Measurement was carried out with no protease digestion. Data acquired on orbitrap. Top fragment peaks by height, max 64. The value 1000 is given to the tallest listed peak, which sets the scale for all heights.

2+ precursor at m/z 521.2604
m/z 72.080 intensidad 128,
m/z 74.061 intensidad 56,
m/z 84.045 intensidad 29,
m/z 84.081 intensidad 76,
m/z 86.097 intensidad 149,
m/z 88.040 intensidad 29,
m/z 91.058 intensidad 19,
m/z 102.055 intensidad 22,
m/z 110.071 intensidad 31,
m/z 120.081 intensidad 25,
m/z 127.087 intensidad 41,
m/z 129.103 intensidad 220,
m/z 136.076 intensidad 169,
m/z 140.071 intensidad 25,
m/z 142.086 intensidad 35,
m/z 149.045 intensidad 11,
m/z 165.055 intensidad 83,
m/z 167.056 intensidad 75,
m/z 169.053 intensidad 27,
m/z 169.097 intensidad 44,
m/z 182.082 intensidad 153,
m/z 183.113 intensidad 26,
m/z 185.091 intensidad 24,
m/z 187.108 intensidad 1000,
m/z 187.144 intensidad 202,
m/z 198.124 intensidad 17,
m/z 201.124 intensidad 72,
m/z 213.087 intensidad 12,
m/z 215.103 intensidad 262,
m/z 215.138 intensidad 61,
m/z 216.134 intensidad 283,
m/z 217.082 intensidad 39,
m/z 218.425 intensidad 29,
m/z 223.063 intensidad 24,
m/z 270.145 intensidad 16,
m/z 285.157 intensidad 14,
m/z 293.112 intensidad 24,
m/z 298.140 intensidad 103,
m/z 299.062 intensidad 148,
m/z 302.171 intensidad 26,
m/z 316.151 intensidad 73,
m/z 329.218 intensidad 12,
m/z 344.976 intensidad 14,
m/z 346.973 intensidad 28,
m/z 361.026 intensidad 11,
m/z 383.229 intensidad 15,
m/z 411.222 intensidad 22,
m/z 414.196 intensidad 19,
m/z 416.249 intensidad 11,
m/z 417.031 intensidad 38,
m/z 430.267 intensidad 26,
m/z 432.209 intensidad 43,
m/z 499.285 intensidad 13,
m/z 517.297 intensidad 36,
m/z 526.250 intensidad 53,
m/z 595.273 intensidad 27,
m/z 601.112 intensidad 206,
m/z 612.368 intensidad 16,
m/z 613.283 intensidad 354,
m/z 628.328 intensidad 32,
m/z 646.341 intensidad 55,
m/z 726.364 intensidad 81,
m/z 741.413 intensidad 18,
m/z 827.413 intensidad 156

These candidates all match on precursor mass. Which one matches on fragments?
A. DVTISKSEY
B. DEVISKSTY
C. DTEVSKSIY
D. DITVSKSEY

Which one? A, DVTISKSEY. b and y ions that find a matching peak: 7 for A, 1 for B, 2 for C and 3 for D.

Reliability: 0.99
Fragment matches: imm(V) at 72.08, imm(T) at 74.06, imm(E-H2O) at 84.05, imm(K-NH3) at 84.08, imm(L/I) at 86.10, a1+ at 88.04, imm(E) at 102.06, imm(Y) at 136.08, y1+ at 182.08, int(VT-H2O) at 183.11, a2+ at 187.11, int(TI-CO) at 187.14, int(SK-H2O) at 198.12, int(VT) at 201.12, b2+ at 215.10, int(TI) at 215.14, int(SK) at 216.13, int(SE) at 217.08, y2-H2O+ at 293.11, b3-H2O+ at 298.14, int(TIS) at 302.17, b3+ at 316.15, int(ISK) at 329.22, b4-H2O+ at 411.22, int(ISKS) at 416.25, int(TISK) at 430.27, int(SKSE) at 432.21, y4+ at 526.25, y5-H2O+ at 595.27, y5+ at 613.28, y6+ at 726.36, y7+ at 827.41